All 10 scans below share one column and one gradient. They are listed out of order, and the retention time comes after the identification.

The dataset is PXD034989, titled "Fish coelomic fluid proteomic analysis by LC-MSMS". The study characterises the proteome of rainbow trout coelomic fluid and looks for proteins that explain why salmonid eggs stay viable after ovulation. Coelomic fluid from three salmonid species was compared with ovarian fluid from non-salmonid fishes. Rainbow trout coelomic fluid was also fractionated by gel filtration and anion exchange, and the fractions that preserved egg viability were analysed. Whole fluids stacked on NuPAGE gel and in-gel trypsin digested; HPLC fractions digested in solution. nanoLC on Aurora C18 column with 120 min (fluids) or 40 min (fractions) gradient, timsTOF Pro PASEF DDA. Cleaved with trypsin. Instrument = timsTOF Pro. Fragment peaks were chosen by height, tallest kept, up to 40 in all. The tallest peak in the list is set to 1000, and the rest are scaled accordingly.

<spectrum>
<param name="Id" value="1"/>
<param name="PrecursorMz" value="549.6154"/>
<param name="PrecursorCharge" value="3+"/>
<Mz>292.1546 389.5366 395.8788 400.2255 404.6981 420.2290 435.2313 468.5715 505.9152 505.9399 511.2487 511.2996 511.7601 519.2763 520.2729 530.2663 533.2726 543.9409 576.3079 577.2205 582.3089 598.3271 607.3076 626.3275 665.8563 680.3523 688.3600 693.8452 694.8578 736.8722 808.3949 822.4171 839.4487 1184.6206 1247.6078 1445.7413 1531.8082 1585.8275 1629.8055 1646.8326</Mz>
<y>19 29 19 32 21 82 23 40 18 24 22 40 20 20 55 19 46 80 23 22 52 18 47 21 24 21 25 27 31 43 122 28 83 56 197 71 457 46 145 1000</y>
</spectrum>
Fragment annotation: 435.2313: y3 | 582.3089: y4 | 808.3949: y6 | 404.6981: y6++ | 1247.6078: y10 | 1531.8082: y12 | 400.2255: b3 | 626.3275: b5 | 839.4487: b7 | 420.2290: b7++ | 533.2726: b9++ | 736.8722: b12++ | 693.8452: y11-NH3++ | 822.4171: b7-NH3 | 598.3271: a5 | 543.9409: prec-NH3+++ | 1646.8326: prec | 511.2996: int KRPE | 530.2663: int RPEF
Candidate peptides:
#1 DKRPEGRPEFPYR (prob. 99%)
RT (min): 18.4

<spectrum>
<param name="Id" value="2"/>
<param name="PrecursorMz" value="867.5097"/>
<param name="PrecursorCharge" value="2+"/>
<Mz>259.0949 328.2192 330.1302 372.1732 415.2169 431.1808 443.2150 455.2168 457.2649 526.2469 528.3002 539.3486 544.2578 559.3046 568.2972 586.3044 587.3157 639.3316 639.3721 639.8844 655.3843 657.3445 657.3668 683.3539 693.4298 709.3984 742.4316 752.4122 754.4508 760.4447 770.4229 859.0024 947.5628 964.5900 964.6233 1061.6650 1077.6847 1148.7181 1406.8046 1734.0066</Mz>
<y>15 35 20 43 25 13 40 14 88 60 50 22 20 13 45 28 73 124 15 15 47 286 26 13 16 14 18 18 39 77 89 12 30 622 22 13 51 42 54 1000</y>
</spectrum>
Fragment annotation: 655.3843: y6 | 754.4508: y7 | 964.5900: y9 | 1077.6847: y10 | 539.3486: y10++ | 1148.7181: y11 | 639.3721: y12++ | 1406.8046: y13 | 760.4447: y14++ | 328.2192: b3 | 457.2649: b4 | 586.3044: b5 | 657.3445: b6 | 770.4229: b7 | 947.5628: y9-NH3 | 568.2972: b5-H2O | 639.3316: b6-H2O | 752.4122: b7-H2O | 742.4316: a7 | 859.0024: prec-NH3++ | 1734.0066: prec | 330.1302: int EEA | 372.1732: int IEE | 443.2150: int IEEA
Candidate peptides:
#1 TIIEEAIPIVTGPKPR (prob. 99%)
RT (min): 67.8

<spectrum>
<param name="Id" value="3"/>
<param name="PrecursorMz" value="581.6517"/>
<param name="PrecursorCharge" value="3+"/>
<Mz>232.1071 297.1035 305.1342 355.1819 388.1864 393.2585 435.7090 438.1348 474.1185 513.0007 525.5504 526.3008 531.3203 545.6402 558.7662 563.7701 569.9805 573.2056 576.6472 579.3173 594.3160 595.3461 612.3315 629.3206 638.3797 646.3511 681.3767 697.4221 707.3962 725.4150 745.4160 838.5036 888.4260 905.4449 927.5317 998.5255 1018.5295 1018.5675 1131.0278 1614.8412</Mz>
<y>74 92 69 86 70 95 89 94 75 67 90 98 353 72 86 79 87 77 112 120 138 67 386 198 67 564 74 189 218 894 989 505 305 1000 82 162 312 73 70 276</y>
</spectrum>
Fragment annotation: 531.3203: y4 | 646.3511: y5 | 745.4160: y6 | 905.4449: y7 | 1018.5295: y8 | 1614.8412: y14 | 612.3315: b6 | 725.4150: b7 | 838.5036: b8 | 998.5255: b9 | 629.3206: y5-NH3 | 888.4260: y7-NH3 | 594.3160: b6-H2O | 697.4221: a7
Candidate peptides:
#1 KPALDSLLC[Carbamidomethyl]VDDLKR (prob. 99%)
RT (min): 59.5

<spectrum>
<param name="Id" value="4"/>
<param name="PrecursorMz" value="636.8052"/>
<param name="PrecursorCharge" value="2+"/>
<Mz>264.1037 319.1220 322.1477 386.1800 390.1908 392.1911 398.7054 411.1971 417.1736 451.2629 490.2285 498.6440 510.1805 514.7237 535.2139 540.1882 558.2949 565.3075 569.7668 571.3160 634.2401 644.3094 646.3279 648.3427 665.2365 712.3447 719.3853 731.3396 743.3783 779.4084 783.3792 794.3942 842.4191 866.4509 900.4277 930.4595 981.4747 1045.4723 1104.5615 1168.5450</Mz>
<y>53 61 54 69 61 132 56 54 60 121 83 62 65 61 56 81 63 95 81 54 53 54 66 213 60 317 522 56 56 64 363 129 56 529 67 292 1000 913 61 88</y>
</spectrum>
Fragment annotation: 451.2629: y3 | 565.3075: y4 | 712.3447: y5 | 783.3792: y6 | 392.1911: y6++ | 930.4595: y7 | 1045.4723: y8 | 490.2285: b4 | 648.3427: y5-CH4SO | 719.3853: y6-CH4SO | 866.4509: y7-CH4SO | 981.4747: y8-CH4SO | 514.7237: y8-NH3++
Candidate peptides:
#1 NIDFAM[Oxidation]NLYR (prob. 99%)
RT (min): 57.6

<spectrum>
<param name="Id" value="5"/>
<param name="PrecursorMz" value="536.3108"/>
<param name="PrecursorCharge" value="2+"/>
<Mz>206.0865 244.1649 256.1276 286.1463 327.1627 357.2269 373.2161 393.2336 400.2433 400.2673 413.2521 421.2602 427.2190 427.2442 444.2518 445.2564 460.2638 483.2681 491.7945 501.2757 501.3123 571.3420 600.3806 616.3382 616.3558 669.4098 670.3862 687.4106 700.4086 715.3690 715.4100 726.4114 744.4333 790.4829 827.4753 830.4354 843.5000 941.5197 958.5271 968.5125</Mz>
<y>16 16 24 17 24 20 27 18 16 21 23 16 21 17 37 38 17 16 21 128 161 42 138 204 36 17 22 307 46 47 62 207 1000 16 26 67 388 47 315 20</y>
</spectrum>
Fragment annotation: 244.1649: y2 | 400.2673: y3 | 501.3123: y4 | 600.3806: y5 | 687.4106: y6 | 744.4333: y7 | 843.5000: y8 | 958.5271: y9 | 670.3862: y6-NH3 | 413.2521: y8-H2O++ | 444.2518: int SVTR
Candidate peptides:
#1 LDVGSVTRPK (prob. 99%)
RT (min): 23.0

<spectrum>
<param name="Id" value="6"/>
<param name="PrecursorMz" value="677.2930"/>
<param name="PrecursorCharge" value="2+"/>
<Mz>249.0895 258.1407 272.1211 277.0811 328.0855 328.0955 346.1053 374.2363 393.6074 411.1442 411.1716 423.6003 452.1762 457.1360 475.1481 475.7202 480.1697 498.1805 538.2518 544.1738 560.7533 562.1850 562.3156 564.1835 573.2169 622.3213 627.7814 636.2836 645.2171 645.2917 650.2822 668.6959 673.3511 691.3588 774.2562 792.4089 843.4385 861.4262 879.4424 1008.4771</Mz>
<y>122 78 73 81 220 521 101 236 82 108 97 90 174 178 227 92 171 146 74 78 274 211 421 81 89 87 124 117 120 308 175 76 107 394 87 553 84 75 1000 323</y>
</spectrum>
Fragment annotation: 374.2363: y3 | 562.3156: y5 | 691.3588: y6 | 792.4089: y7 | 879.4424: y8 | 1008.4771: y9 | 346.1053: b3 | 475.1481: b4 | 562.1850: b5 | 258.1407: y2-NH3 | 673.3511: y6-H2O | 861.4262: y8-H2O | 328.0955: b3-H2O | 457.1360: b4-H2O | 498.1805: b5-CH4SO | 544.1738: b5-H2O | 645.2171: b6-H2O | 774.2562: b7-H2O | 645.2917: prec-CH4SO++
Candidate peptides:
#1 [Gln->pyro-Glu]-QSM[Oxidation]ESTESTVQK (prob. 99%)
RT (min): 14.3

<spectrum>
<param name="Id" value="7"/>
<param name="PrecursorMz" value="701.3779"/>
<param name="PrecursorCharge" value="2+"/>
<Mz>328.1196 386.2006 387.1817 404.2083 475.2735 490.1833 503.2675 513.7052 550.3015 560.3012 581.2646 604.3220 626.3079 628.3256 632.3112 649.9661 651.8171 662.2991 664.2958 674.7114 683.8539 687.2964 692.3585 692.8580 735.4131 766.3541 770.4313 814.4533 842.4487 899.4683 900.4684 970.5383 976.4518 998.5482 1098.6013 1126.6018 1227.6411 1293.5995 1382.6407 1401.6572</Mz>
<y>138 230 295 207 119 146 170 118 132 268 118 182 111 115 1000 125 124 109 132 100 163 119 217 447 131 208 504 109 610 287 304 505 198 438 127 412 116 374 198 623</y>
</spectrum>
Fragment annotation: 404.2083: y3 | 560.3012: y5 | 770.4313: y7 | 503.2675: b4 | 632.3112: b5 | 842.4487: b7 | 899.4683: b8 | 998.5482: b9 | 1126.6018: b10 | 628.3256: b11++ | 386.2006: y3-H2O | 387.1817: y3-NH3 | 1227.6411: y11-H2O | 475.2735: a4 | 814.4533: a7 | 970.5383: a9 | 1098.6013: a10 | 692.3585: prec-H2O++ | 692.8580: prec-NH3++ | 900.4684: b8 M+1
Candidate peptides:
#1 RFAQEPLGVQEK (prob. 99%)
RT (min): 25.6

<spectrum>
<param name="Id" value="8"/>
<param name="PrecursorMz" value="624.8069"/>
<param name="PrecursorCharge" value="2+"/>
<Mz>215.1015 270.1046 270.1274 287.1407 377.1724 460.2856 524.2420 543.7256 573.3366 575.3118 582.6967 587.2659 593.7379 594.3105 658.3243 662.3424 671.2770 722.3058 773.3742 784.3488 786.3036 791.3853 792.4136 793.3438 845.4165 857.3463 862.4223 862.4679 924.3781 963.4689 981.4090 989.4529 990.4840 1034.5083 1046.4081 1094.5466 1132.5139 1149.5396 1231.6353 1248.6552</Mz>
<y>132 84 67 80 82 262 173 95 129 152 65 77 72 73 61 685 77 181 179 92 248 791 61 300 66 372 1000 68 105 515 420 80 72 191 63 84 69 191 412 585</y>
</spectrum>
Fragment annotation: 460.2856: y4 | 575.3118: y5 | 662.3424: y6 | 791.3853: y7 | 862.4223: y8 | 963.4689: y9 | 1034.5083: y10 | 1149.5396: y11 | 215.1015: b2 | 587.2659: b6 | 773.3742: y7-H2O | 1132.5139: y11-NH3
Candidate peptides:
#1 VDATAESDLATR (prob. 99%)
Further peaks fit a co-eluting peptide: GM[Oxidation]GMADM[Oxidation]FSDR (2+), giving 524.2420: y4 | 671.2770: y5 | 786.3036: y6 | 857.3463: y7
RT (min): 26.3

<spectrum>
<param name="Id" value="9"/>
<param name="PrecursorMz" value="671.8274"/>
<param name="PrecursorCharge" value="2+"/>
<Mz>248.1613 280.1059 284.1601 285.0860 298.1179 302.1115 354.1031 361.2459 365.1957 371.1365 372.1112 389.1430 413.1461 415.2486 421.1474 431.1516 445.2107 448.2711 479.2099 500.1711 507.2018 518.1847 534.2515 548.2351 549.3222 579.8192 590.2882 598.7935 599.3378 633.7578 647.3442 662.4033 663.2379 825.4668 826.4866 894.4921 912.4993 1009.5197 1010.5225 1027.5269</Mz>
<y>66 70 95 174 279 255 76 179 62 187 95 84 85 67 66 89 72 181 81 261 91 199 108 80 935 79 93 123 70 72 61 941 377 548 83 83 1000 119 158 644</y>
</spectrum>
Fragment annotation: 248.1613: y2 | 361.2459: y3 | 448.2711: y4 | 549.3222: y5 | 662.4033: y6 | 825.4668: y7 | 912.4993: y8 | 1027.5269: y9 | 431.1516: b3 | 518.1847: b4 | 894.4921: y8-H2O | 1009.5197: y9-H2O | 598.7935: y10-NH3++ | 298.1179: b2-H2O | 413.1461: b3-H2O | 500.1711: b4-H2O | 663.2379: b5-H2O | 302.1115: int WD | 389.1430: int WDS | 479.2099: int DSYI
Candidate peptides:
#1 [Acetyl]-SWDSYITSLTK (prob. 99%)
RT (min): 88.0

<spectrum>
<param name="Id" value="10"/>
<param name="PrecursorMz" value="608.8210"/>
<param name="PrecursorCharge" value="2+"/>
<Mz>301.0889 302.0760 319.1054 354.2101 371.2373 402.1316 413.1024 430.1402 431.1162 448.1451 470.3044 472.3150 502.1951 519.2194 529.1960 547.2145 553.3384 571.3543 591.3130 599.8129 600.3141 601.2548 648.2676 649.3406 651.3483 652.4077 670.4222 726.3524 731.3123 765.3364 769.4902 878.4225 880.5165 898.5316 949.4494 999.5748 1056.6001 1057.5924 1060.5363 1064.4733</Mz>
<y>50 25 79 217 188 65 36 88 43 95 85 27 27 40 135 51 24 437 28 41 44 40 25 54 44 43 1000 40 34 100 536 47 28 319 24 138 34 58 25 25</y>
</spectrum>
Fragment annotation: 371.2373: y3 | 470.3044: y4 | 571.3543: y5 | 670.4222: y6 | 769.4902: y7 | 898.5316: y8 | 999.5748: y9 | 1056.6001: y10 | 319.1054: b3 | 448.1451: b4 | 547.2145: b5 | 354.2101: y3-NH3 | 553.3384: y5-H2O | 652.4077: y6-H2O | 880.5165: y8-H2O | 430.1402: b4-H2O | 519.2194: a5 | 599.8129: prec-H2O++ | 600.3141: prec-H2O++ M+1
Candidate peptides:
#1 C[Carbamidomethyl]GTEVVTVPVR (prob. 99%)
RT (min): 38.9